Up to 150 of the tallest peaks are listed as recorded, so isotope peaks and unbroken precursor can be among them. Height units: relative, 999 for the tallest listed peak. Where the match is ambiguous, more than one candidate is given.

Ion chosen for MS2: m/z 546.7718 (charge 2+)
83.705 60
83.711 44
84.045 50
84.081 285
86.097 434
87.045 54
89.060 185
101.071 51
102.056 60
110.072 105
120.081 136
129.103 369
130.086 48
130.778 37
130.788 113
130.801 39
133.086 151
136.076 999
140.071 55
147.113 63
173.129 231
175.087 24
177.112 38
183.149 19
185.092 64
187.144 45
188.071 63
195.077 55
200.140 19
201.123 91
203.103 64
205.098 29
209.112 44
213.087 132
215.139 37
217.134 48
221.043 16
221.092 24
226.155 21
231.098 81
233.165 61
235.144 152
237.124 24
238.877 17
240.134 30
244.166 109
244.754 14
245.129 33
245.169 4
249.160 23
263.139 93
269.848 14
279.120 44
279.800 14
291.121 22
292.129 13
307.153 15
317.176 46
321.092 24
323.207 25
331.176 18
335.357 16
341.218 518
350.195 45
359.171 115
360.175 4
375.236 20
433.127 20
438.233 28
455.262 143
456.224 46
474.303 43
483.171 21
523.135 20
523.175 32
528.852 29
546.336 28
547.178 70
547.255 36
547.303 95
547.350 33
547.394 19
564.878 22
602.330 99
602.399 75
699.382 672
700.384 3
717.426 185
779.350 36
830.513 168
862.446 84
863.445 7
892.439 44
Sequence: ETYPFNPPK 99%
Mods: none
Elemental formula: C52H73N11O15
Calculated mass: 1091.5288 Da
Share of listed intensity explained: 53%
Cleavages seen: 7 of 8
From protein: Ubiquitin-conjugating enzyme E2 K (UBE2K, P61086)
Neutral mass: 1091.529 Da
Fragment ions: 136.076 -> immonium Y, 699.382 -> y6, 341.218 -> y3, 129.103 -> y1-H2O, 84.081 -> immonium K-NH3, 455.262 -> y4, 120.081 -> immonium F, 213.087 -> b2-H2O, 359.171 -> internal PFN, 244.166 -> y2, 602.330 -> y5, 862.446 -> y7, 231.098 -> b2, 203.103 -> a2, 147.113 -> y1, 102.056 -> a1, 84.045 -> immonium E-H2O, 217.134 -> internal PF-CO, 130.086 -> y1-NH3, 456.224 -> internal PFNP, 350.195 -> y6++, 245.129 -> internal PF, 438.233 -> y4-NH3, 323.207 -> y3-H2O, 226.155 -> y2-H2O, 863.445 -> y7 13C, 360.175 -> internal PFN 13C, 245.169 -> y2 13C, 700.384 -> y6 13C

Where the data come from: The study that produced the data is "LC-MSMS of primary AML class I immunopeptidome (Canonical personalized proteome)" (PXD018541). Sample source (organism): Homo sapiens. The sample: material: leukemic blasts; clinical group: acute myeloid leukemia; extract: MHC class I peptides. The experiment did not involve protease digestion of the sample. MS instrument: Q Exactive HF.